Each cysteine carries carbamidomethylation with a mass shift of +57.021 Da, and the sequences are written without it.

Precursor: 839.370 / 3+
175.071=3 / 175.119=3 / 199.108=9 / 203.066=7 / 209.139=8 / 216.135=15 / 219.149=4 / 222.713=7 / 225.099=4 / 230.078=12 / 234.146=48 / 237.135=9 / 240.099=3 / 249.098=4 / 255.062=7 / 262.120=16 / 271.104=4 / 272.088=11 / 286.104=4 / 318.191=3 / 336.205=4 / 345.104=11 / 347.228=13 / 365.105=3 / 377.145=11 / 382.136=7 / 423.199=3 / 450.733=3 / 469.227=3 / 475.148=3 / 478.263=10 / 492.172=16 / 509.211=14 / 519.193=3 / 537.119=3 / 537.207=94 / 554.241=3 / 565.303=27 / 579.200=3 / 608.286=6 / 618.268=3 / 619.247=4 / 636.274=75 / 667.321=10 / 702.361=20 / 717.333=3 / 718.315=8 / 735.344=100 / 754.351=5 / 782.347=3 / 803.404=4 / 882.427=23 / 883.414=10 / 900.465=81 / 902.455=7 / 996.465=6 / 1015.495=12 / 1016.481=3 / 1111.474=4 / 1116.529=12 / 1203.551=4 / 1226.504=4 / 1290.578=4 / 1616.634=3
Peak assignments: 175.07 = internal SS, 199.11 = internal PT, 203.07 = internal DS, 209.14 = internal HV-CO, 216.14 = y2-H2O, 225.10 = internal HS, 230.08 = internal ND, 234.15 = y2, 237.14 = internal HV, 255.06 = b2-NH3, 262.12 = internal FN, 272.09 = b2, 336.21 = internal HVV, 345.10 = internal NDD, 347.23 = y3, 377.15 = internal FND, 382.14 = b3-H2O, 423.20 = internal PTHS, 450.73 = y8²⁺, 469.23 = internal HSML, 478.26 = y4, 492.17 = internal FNDD, 509.21 = a4, 519.19 = b4-H2O, 537.21 = b4, 554.24 = internal PTHSM, 565.30 = y5, 618.27 = b5-H2O, 619.25 = b5-NH3, 636.27 = b5, 667.32 = internal PTHSML, 702.36 = y6, 717.33 = b6-H2O, 718.32 = b6-NH3, 735.34 = b6, 803.40 = y7, 882.43 = b7, 900.47 = y8, 996.47 = b8, 1015.50 = y9, 1111.47 = b9, 1116.53 = y10, 1203.55 = y11, 1226.50 = b10, 1290.58 = y12, 1616.63 = b14
Possible peptides:
1. (+27.99)-NEQHVVFNDDSSTDPTHSMLSK	85%
Molecular formula: C104H158N30O41S
Calculated mass: 2515.0921 Da
Explained intensity: 91%
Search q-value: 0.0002
Protein: Uncharacterized protein (SMACR_02856, A0A8S8ZPR3)
Organism: Sordaria macrospora
Observed mass: 2515.088 Da

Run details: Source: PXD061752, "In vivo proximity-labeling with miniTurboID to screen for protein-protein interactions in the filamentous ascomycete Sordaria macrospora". The sample under study is from Sordaria macrospora. The sample: material: mycelium, biotin affinity-enriched proteins; medium: Biomalt maize medium. Protease: trypsin. Instrument: Q Exactive HF. Multiply charged fragments may be listed at their singly charged m/z, since the data were charge-deconvoluted.